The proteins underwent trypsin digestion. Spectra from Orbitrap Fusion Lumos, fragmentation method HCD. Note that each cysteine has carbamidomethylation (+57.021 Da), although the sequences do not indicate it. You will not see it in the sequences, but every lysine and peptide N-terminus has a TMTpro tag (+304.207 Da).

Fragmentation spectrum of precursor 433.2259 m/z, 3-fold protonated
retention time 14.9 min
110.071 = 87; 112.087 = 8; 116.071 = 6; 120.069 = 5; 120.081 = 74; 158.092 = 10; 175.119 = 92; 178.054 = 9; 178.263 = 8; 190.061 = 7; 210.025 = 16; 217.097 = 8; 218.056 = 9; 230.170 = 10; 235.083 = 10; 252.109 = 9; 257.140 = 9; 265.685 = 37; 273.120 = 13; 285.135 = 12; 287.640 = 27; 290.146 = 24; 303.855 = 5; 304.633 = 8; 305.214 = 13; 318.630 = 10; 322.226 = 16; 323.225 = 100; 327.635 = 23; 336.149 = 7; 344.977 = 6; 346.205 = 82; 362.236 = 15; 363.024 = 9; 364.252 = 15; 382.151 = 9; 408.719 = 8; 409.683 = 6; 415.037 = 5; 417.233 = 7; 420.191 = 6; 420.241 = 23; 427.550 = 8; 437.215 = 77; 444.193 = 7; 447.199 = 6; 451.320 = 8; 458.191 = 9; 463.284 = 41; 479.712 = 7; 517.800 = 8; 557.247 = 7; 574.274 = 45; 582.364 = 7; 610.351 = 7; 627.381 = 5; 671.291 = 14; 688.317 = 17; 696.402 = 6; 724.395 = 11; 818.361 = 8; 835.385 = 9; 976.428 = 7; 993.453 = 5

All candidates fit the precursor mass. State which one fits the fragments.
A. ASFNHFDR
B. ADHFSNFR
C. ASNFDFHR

(A)
b and y ions with a match: 10 for A, 1 for B and 6 for C.

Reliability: 99%
Marked peaks: immonium H at 110.071; immonium R-NH3 at 112.087; immonium F at 120.081; y1-NH3 at 158.092; y1 at 175.119; internal NH at 252.109; internal HF-CO at 257.140; y2-NH3 at 273.120; internal HF at 285.135; y4²⁺ at 287.640; y2 at 290.146; whole tag at 305.214; y5-NH3²⁺ at 336.149; y6-NH3²⁺ at 409.683; y3-NH3 at 420.191; prec-NH3³⁺ at 427.550; y3 at 437.215; b2 at 463.284; y4-NH3 at 557.247; y4 at 574.274; b3 at 610.351; y5-NH3 at 671.291; y5 at 688.317; a4 at 696.402; b4 at 724.395; y6-NH3 at 818.361; y6 at 835.385